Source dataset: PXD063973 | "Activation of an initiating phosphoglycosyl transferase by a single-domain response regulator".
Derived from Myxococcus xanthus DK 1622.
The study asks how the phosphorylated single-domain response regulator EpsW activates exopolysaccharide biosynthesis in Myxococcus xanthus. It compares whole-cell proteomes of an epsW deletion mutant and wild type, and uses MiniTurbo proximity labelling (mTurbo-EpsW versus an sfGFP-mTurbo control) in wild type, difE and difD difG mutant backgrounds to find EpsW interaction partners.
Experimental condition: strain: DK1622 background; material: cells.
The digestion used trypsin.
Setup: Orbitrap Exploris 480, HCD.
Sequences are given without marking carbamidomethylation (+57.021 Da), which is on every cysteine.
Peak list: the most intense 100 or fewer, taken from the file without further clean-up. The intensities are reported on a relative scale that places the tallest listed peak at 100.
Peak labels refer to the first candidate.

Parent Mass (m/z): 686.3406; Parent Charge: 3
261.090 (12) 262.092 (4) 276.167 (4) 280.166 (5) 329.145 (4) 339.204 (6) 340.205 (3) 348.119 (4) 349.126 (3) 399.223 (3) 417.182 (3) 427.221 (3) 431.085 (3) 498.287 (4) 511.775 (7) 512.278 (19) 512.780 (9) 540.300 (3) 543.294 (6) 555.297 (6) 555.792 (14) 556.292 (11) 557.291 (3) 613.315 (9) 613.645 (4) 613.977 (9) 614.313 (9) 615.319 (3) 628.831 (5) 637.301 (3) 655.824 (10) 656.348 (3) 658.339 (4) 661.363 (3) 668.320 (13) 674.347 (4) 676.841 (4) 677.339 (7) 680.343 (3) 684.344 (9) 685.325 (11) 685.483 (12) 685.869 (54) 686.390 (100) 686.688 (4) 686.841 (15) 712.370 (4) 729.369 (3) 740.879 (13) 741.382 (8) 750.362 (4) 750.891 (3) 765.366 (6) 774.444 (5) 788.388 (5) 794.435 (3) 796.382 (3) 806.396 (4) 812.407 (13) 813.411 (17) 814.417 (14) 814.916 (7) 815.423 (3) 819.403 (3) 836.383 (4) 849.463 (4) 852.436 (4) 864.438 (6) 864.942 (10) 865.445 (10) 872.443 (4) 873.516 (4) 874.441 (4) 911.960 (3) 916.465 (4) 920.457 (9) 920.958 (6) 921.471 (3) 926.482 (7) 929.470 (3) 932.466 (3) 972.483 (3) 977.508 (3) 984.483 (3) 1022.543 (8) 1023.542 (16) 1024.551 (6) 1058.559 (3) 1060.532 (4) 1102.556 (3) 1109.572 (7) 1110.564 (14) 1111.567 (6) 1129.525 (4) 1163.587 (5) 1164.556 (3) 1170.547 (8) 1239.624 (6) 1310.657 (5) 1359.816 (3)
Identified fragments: y5+ = 637.301, y6+ +Q = 765.366, y7+ +V = 864.438, y8+ +L = 977.508, y10+ +DA = 1163.587, y11+ +F = 1310.657, y11++ = 655.824, y12++ +L = 712.370, y13++ +G = 740.879, y15++ +TF = 864.942, b3+ +AEQ = 329.145, y16-NH3++ = 920.457, y17-H2O++ = 984.483, b7-H2O+ = 729.369, parent-H2O+++ = 680.343, y13++ isotope = 741.382, y15++ isotope = 865.445, y16-NH3++ isotope = 920.958
Best match: AEQTFGLFDALVQHHTDK (0.99)
Calculated mass: 2056.0014 Da
Matched intensity: 15%
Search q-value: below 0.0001
From protein: Heat shock protein 70 family protein (MXAN_5323, Q1D1K0)
Position in protein: 701-718
Precursor neutral mass: 2056.000 Da
Another precursor seems to contribute: MESPLQAGFFSR [z=2] - b2+ = 261.090, y4+ = 556.292, y5+ = 613.315, y6+ = 684.344, y7+ = 812.407, y9+ = 1022.543, y10+ = 1109.572